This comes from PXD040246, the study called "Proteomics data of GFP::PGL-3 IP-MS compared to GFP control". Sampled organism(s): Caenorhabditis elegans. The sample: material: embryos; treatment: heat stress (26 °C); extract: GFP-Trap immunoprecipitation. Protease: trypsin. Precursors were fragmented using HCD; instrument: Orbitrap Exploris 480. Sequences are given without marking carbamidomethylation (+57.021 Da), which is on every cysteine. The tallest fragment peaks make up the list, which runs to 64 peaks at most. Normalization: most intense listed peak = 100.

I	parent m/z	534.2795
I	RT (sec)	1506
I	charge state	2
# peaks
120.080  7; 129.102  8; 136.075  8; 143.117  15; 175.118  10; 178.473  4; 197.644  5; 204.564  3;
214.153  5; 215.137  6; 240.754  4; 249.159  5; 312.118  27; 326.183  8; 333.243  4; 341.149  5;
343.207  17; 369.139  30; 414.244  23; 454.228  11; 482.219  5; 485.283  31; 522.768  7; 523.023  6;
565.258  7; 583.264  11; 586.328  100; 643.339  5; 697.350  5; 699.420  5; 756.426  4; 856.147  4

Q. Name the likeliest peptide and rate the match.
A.
1. (pyro)-QEAGITAAPAR (99%)

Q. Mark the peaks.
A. 175.118 y1 | 215.137 IT internal | 312.118 b3 | 326.183 y3-NH3 | 343.207 y3 | 369.139 b4 | 414.244 y4 | 454.228 a5 | 482.219 b5 | 485.283 y5 | 565.258 b6-H2O | 583.264 b6 | 586.328 y6 | 756.426 y8

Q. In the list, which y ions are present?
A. y1, y3, y4, y5, y6 and y8.

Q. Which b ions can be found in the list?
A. b3, b4, b5 and b6.